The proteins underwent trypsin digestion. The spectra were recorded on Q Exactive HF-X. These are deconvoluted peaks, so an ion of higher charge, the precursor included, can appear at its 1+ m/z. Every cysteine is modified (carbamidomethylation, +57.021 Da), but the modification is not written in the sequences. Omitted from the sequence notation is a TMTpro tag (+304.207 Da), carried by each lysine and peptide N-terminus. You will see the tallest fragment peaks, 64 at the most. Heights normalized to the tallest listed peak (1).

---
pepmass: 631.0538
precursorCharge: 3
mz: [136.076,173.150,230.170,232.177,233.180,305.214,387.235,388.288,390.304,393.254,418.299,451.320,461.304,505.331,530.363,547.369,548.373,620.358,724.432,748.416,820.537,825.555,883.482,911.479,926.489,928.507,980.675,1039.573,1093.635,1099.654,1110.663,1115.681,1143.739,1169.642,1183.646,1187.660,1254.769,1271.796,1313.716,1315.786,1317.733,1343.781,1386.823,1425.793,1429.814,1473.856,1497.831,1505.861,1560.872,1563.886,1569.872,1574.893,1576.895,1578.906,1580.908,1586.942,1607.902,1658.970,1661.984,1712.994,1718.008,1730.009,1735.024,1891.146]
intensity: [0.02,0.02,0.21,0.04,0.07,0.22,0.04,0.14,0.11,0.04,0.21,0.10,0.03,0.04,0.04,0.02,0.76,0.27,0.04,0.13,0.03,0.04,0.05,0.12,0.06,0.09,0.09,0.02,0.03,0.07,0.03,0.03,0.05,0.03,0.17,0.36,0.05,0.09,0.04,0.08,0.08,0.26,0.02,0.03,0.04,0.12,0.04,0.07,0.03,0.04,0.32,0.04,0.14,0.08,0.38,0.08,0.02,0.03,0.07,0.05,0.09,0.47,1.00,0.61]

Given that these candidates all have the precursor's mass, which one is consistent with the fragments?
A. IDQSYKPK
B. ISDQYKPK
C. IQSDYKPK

B; ISDQYKPK. Per candidate, the matched b and y ions number 9 for A, 13 for B and 9 for C.

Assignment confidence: 99%
Peak labels:
548.37 y2+
1891.15 prec+
620.36 b3+
1343.78 b6+
305.21 cleaved tag
418.30 b1+
748.42 b4+
911.48 b5+
1473.86 y7+
390.30 a1+
451.32 y1+
1271.80 y5+
980.68 y3+
1315.79 a6+
1143.74 y4+
1254.77 y5-NH3+
883.48 a5+
505.33 b2+
530.36 y2-H2O+
724.43 internal QYK
1386.82 y6+
136.08 imm. Y